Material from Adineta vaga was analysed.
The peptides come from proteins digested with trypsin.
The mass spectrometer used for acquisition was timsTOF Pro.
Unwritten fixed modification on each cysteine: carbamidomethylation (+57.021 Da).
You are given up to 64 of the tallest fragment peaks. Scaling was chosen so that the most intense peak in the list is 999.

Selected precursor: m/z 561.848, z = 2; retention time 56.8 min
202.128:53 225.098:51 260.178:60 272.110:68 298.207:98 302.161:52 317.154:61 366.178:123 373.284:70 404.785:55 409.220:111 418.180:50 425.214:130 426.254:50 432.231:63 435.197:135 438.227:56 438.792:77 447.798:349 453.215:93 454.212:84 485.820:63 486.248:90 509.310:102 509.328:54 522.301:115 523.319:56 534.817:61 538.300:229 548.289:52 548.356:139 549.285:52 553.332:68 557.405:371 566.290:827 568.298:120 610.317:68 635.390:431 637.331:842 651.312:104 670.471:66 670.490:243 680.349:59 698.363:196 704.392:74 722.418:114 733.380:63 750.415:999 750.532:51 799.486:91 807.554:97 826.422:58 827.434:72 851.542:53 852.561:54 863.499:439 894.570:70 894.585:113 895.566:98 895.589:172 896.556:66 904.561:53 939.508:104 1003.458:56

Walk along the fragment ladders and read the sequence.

The precursor's neutral mass is 1121.681 Da, given m/z 561.848 and charge 2+.

y fragments, read from the C-terminus, starting with one water and one proton (19.018):
y(n) 373.284: +354.266 = a gap of unknown composition
y(n) 557.405: +184.121 = a mass that would fit A + L/I
y(n) 670.490: +113.085 = L/I
y(n) 807.554: +137.064 = H
y(n) 894.570: +87.016 = S
Remaining mass between the last y ion and MH+: 228.12 = a mass that would fit D + L/I, or E + V

b ladder, read from the N-terminal end, beginning with a proton (1.007):
b(n) 453.215: +452.208 = a gap of unknown composition
b(n) 566.290: +113.075 = L/I
b(n) 637.331: +71.041 = A
b(n) 750.415: +113.084 = L/I
b(n) 863.499: +113.084 = L/I
From the last b ion to the whole peptide (MH+, less water): 241.18 = a mass that would fit K + L/I

The steps fix [228.12]SHLALL[241.18], where a mass stands for residues that they leave open. Leu and Ile weigh the same, so both are written L.

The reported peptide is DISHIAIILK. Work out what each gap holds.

Gap 228.12 -> DI (228.111)
Gap 241.18 -> LK (241.179)
Peptide mass: 1121.681 Da (calculated).

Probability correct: 99%
Identified fragments: y3 +ILK 373.284, y5 +AI 557.405, y6 +I 670.490, y7 +H 807.554, y8 +S 894.570, y8^2 447.798, b4 453.215, b5 +I 566.290, b6 +A 637.331, b7 +I 750.415, b8 +I 863.499, y8-H2O^2 438.792, b4-H2O 435.197, b5-H2O 548.289, a4 425.214, a5 538.300, prec-NH3^2 553.332, internal SH 225.098, internal SHIA 409.220